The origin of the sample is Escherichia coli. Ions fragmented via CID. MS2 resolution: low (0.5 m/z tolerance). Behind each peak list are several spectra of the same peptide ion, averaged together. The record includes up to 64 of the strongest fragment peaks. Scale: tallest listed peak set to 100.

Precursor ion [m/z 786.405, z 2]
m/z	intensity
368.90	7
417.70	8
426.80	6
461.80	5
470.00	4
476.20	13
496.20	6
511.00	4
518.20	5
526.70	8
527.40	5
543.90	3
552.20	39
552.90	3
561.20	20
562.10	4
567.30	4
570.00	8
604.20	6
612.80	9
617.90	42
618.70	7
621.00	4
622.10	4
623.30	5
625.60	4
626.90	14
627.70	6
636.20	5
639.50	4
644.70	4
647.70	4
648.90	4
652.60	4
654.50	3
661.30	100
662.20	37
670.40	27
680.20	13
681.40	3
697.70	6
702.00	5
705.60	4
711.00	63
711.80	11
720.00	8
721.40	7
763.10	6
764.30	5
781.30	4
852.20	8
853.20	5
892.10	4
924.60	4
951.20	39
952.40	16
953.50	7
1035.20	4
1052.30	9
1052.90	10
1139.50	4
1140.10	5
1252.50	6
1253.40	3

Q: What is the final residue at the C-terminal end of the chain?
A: Aspartate, D.

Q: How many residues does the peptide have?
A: Residue count: 15.

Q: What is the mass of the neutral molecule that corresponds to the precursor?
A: 1570.795 Da, obtained as 2 × (m/z − 1.00728).

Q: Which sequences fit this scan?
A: RSHDALTAVTSLSVD 99%

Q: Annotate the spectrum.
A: 476.20 b9++, 496.20 b4+, 561.20 b11-H2O++, 621.00 y6+, 626.90 b12++, 661.30 b13-H2O++, 670.40 b13++, 680.20 b6+, 720.00 y7+ or b14++, 763.10 b7-H2O+, 781.30 b7+, 852.20 b8+, 853.20 b8+ isotope, 951.20 b9+, 1052.30 b10+, 1139.50 b11+, 1252.50 b12+, 1253.40 b12+ isotope

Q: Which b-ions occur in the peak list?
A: b4, b6, b7, b8, b9, b10, b11, b12 and b13.